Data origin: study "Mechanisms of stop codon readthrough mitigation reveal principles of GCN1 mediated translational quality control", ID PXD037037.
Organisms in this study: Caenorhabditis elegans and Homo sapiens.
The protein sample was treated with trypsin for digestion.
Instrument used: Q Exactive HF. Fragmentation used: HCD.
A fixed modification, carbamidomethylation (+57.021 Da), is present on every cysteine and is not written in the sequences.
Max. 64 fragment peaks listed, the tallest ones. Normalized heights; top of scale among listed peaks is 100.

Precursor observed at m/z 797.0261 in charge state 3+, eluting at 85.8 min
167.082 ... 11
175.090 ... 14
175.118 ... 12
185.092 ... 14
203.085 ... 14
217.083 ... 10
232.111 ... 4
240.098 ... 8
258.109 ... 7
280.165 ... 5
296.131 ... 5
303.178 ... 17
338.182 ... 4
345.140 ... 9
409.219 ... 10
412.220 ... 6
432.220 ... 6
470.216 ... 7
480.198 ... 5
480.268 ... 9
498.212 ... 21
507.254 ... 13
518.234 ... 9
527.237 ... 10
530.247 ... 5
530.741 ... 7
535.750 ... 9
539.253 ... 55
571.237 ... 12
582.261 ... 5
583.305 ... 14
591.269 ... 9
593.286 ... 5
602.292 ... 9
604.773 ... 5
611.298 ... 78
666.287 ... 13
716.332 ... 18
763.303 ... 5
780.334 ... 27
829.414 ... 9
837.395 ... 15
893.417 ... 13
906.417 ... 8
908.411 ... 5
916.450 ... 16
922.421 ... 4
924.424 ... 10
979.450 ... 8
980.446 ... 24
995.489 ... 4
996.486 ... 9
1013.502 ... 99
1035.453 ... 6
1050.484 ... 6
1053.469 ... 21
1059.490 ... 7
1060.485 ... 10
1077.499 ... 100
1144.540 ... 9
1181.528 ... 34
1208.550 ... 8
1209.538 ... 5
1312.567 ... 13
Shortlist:
- MAASHLPESEQMPSLNSM(+15.99)EQR: very strong, 99%
Modified residues: oxidation on M18
Theoretical neutral mass: 2388.0508 Da
Cleavages seen: 15 of 20
Protein match: Vitellogenin-2 (vit-2, P05690)
Position in protein: 77-97
Organism: Caenorhabditis elegans
Measured neutral mass: 2388.056 Da
Ion assignments: int. PS-H2O (167.08); a2 (175.09); y1 (175.12); int. PS (185.09); b2 (203.09); int. ES (217.08); int. EQ-H2O (240.10); int. EQ (258.11); y2 (303.18); int. SHL (338.18); int. SEQ (345.14); int. ASHL (409.22); int. PSLN (412.22); y3 (432.22); a5 (470.22); b5-H2O (480.20); b5 (498.21); y9-CH4SO++ (507.25); b10-H2O++ (518.23); b10++ (527.24); y9-H2O++ (530.25); y9-NH3++ (530.74); y9++ (539.25); int. PESEQ (571.24); b11-H2O++ (582.26); a6 (583.31); b11++ (591.27); b6-H2O (593.29); y5-CH4SO (602.29); y10++ (604.77); b6 (611.30); y5 (666.29); y6-CH4SO (716.33); y6-NH3 (763.30); y6 (780.33); y7-CH4SO (829.41); b8 (837.40); y7 (893.42); b9-H2O (906.42); y8-CH4SO (916.45); b9 (924.42); y8 (980.45); y9-CH4SO (1013.50); b10-H2O (1035.45); b10 (1053.47); y9-H2O (1059.49); y9 (1077.50); y10-CH4SO (1144.54); b11 (1181.53); y10 (1208.55); b12 (1312.57)